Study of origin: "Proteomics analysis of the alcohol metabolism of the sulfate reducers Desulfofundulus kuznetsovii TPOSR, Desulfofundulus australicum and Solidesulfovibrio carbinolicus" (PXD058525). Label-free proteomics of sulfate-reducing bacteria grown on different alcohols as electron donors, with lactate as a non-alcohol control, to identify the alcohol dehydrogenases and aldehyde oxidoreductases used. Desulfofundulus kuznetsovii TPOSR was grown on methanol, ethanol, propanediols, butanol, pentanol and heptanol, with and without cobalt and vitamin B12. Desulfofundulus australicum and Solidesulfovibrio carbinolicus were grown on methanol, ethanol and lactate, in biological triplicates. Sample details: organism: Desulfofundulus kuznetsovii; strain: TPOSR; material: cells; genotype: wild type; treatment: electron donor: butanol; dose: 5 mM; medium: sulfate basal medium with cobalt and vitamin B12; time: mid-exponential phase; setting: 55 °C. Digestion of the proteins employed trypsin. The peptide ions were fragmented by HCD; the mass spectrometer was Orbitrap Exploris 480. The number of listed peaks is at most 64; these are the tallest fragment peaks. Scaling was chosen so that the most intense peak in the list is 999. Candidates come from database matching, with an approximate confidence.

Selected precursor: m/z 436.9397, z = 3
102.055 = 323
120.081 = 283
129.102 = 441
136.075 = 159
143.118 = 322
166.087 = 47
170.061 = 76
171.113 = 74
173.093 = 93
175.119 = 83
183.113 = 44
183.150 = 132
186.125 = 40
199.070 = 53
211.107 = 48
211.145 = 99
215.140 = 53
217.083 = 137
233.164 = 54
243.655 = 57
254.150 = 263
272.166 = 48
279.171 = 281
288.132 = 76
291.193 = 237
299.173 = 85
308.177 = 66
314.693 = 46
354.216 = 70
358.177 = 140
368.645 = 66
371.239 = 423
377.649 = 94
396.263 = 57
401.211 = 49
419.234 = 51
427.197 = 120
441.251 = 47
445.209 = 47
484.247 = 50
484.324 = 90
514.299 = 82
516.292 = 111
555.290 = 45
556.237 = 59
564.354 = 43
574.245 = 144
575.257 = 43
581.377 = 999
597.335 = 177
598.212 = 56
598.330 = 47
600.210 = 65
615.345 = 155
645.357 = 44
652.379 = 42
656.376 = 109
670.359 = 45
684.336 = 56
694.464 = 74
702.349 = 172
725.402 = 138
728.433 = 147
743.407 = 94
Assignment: SKGQITLPLPVR
Est. probability: 99%
Modified residues: none | Molecular formula: C59H105N17O16 | Share of listed intensity explained: 35% | Bonds covered: 7 of 11 | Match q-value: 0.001 | From protein: SpoVT-AbrB domain-containing protein (SAMN02745219_00128, A0A1M6AG85) | Location: 8-19 | Order taken from the database: S1-Q4, P10-V11
Identified fragments: y1 (175.12); y3 (371.24); y3^2+ (186.13); y4 (484.32); y5 (581.38); y5^2+ (291.19); y6 (694.46); b4 (401.21); b5 (514.30); b6 (615.35); b6^2+ (308.18); b7 (728.43); y3-NH3 (354.22); y5-NH3 (564.35); b6-H2O (597.34); b6-H2O^2+ (299.17)